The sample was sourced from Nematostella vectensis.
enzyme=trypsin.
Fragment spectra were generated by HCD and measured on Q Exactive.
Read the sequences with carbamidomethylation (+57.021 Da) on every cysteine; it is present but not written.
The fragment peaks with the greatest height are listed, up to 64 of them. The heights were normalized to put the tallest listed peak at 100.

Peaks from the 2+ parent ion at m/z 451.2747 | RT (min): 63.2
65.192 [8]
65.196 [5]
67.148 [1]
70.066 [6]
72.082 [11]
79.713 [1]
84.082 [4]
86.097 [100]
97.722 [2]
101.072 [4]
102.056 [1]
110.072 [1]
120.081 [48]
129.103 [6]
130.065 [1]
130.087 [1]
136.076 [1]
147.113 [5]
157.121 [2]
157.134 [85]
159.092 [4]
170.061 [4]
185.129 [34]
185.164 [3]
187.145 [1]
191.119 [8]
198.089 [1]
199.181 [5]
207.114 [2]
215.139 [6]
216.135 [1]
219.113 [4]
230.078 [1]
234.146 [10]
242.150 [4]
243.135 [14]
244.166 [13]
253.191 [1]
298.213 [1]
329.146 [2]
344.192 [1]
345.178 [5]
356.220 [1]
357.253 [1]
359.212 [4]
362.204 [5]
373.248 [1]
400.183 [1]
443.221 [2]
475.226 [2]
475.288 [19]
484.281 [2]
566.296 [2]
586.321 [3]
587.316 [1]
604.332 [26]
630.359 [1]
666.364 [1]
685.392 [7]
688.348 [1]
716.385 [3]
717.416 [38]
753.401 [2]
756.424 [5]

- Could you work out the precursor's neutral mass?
  Applying (m/z − 1.00728) × 2 yields 900.535 Da.

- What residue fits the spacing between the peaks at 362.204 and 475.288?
  For a gap of 113.084, the match is leucine or isoleucine (L/I), with residue mass 113.084.

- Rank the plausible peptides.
  ALLELQSK
Est. probability: 99%

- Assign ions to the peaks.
  - imm. L/I, 86.097
- a2, 157.134
- y6, 717.416
- b2, 185.129
- y5, 604.332
- y4, 475.288
- internal LE, 243.135
- y2, 234.146
- y1-H2O, 129.103
- internal LE-CO, 215.139
- y3-NH3, 345.178
- y3, 362.204
- y1, 147.113
- internal LQ, 242.150
- y6(2+), 359.212
- imm. K-NH3, 84.082
- imm. Q, 101.072
- y5-H2O, 586.321
- internal LELQ, 484.281
- y2-H2O, 216.135
- internal LLE, 356.220
- y3-H2O, 344.192
- b3, 298.213
- imm. E, 102.056
- y1-NH3, 130.087

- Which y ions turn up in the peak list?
  y1, y2, y3, y4, y5 and y6.